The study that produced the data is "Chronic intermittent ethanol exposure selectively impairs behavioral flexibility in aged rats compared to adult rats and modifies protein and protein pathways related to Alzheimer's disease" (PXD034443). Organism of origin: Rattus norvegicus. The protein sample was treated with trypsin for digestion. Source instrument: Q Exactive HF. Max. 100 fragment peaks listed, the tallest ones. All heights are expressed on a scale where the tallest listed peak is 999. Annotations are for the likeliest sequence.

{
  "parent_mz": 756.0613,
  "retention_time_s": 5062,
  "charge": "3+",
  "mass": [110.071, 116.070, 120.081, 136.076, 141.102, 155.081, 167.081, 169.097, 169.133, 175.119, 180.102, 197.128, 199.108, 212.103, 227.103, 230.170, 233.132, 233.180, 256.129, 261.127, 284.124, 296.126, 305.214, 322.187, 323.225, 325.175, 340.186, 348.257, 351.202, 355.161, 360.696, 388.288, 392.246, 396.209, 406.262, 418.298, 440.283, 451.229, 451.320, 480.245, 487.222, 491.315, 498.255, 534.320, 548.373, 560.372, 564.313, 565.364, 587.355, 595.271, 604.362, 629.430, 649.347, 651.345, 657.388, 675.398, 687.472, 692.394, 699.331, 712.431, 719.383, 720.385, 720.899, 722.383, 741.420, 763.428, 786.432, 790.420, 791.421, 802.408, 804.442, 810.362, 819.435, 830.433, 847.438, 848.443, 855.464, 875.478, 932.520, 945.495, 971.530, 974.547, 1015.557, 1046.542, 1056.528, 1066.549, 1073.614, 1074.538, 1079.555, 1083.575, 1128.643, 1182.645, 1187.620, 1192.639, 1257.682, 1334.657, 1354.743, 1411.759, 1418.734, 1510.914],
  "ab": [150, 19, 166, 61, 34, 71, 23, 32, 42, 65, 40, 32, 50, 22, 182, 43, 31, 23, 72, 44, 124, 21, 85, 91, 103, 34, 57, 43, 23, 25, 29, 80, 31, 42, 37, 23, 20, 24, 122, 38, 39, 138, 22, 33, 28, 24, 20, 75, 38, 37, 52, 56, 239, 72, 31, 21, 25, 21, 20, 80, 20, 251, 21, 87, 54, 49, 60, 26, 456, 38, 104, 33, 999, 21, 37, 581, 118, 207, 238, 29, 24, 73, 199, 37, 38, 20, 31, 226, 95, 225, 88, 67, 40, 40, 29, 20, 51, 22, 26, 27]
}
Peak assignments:
120.081	imm F
141.102	PA-CO internal
155.081	GP internal
169.097	PA internal
175.119	y1
199.108	PE-CO internal
227.103	PE internal
233.132	LM(ox)-CO internal
256.129	PAS internal
261.127	LM(ox) internal
284.124	GPE internal
305.214	whole tag
322.187	y2
340.186	PEL internal
355.161	AGPE internal
406.262	b1
451.229	y3
487.222	PELM(ox) internal
498.255	PASIE internal
534.320	b2
564.313	y4
649.347	b3
651.345	y5
692.394	a4
720.385	b4
722.383	y6
763.428	a5
791.421	b5
802.408	y7-NH3
819.435	y7
830.433	b6-H2O
848.443	b6
932.520	y8
945.495	b7
1015.557	y9-CH4SO
1046.542	a8
1056.528	b8-H2O
1074.538	b8
1079.555	y9
1128.643	y10-CH4SO
1187.620	b9
1192.639	y10
1257.682	y11-CH4SO
1334.657	b10
1354.743	y12-CH4SO
1411.759	y13-CH4SO
1418.734	y12
Peptide candidates: {"(tmtpro)-TQDAAGPELM(ox)LPASIEFR": 0.99}
Chemical formula: C93[13C]7H161N23[15N]2O32S
Mass error: -0.7 ppm
Observed mass: 2265.162 Da